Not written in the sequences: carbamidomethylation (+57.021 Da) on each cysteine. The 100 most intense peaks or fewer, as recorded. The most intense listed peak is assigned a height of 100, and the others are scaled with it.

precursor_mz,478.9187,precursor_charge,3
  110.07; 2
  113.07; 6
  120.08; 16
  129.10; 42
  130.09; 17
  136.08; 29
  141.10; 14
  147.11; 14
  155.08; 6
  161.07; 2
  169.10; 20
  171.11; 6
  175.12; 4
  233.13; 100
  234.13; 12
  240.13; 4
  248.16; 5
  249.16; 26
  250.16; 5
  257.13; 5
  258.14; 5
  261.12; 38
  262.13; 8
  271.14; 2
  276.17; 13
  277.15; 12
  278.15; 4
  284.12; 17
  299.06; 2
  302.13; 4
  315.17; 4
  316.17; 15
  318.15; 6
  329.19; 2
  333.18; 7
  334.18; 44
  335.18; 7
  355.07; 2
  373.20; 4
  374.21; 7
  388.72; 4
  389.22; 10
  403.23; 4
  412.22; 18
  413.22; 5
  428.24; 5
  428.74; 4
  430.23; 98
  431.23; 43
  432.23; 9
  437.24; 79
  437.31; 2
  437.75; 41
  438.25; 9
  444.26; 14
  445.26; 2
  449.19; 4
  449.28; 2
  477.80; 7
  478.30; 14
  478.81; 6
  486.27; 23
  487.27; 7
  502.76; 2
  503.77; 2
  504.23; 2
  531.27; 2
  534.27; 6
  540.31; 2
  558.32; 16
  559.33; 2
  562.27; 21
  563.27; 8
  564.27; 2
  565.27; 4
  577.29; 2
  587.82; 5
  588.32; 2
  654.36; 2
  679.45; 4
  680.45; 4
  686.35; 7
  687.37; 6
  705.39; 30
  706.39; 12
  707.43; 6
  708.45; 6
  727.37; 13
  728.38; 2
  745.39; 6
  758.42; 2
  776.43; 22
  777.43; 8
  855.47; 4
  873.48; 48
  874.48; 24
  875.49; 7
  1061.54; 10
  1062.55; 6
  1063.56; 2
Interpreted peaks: 120.08 imm F; 129.10 y1-18; 130.09 y1-17; 136.08 imm Y; 141.10 int. PA-28; 147.11 y1; 155.08 int. PG; 169.10 int. PA; 171.11 int. LG; 233.13 a2; 234.13 a2 isotope; 249.16 int. YL-28; 250.16 int. YL-28 isotope; 258.14 y2-18; 261.12 b2; 262.13 b2 isotope; 276.17 int. FK; 277.15 int. YL; 284.12 int. PGE; 315.17 y3-18; 316.17 int. PAF; 333.18 y3; 334.18 int. YLG; 335.18 int. YLG isotope; 374.21 b3; 388.72 y7^2+; 412.22 y4-18; 413.22 y4-18 isotope; 428.24 y8-18^2+; 428.74 y8-18^2+ isotope; 430.23 y4; 431.23 y4 isotope; 432.23 y4 2nd isotope; 437.24 y8^2+; 437.75 y8^2+ isotope; 438.25 y8^2+ 2nd isotope; 444.26 int. PAFK; 445.26 int. PAFK isotope; 502.76 y9^2+; 531.27 y10^2+; 534.27 a5; 540.31 y5-18; 558.32 y5; 559.33 y5 isotope; 562.27 b5; 563.27 b5 isotope; 587.82 y11^2+; 588.32 y11^2+ isotope; 687.37 y6-18; 705.39 y6; 706.39 y6 isotope; 758.42 y7-18; 776.43 y7; 777.43 y7 isotope; 855.47 y8-18; 873.48 y8; 874.48 y8 isotope; 875.49 y8 2nd isotope; 1061.54 y10
Proposed sequence: PYLGMPAFKPGEK
Conf.: near certain, 99%
Modified residues: none | Chemical formula: C68H103N15O17S | Calculated mass: 1433.7377 Da | Explained intensity: 84% | Backbone bonds with an ion: 10 of 12 | Precursor neutral mass: 1433.734 Da

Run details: Species: Homo sapiens. Fragmentation technique: HCD.